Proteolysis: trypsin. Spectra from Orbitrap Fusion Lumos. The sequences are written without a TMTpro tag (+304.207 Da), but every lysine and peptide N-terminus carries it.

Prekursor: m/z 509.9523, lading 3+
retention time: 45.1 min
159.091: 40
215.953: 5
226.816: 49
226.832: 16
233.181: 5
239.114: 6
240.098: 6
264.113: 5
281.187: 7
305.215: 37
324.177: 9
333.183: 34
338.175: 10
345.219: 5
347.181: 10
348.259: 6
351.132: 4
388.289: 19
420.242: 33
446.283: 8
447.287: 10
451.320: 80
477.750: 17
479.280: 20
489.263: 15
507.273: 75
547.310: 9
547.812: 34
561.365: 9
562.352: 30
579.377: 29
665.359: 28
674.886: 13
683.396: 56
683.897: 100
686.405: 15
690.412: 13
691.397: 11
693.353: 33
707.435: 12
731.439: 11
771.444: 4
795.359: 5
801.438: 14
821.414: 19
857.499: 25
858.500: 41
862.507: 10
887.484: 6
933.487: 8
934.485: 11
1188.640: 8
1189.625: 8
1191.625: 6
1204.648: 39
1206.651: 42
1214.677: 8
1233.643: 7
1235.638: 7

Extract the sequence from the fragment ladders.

The 3+ precursor ion, m/z 509.9523, has neutral mass 1526.835 Da.

The y-ion series, read from the C-terminus, with a start of 19.018 (water plus a proton):
y1 451.320: +432.302 = K(+304.21)
y2 579.377: +128.057 = Q
y3 707.435: +128.058 = Q
From the final y ion to the whole peptide (MH+): 820.41 = a gap (residues unknown)

b ladder from the N-terminus, baseline proton = 1.007:
b1 420.242: +419.235 = D with the terminal +304.21
b2 507.273: +87.031 = S
b3 693.353: +186.080 = W
b4 821.414: +128.061 = Q
Interval from the last b ion to the full peptide (MH+ less H2O): 688.42 = a gap (residues unknown)

Answer: the peptide is DSWQQQK, with calculated mass 1526.834 Da.

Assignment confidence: very strong
Interpreted peaks: 451.32 y1 | 507.27 b2 | 159.09 imm. W | 305.22 cleaved tag | 693.35 b3 | 420.24 b1 | 562.35 y2-NH3 | 579.38 y2 | 665.36 a3 | 479.28 a2 | 821.41 b4 | 489.26 b2-H2O | 690.41 y3-NH3 | 707.44 y3 | 561.37 y2-H2O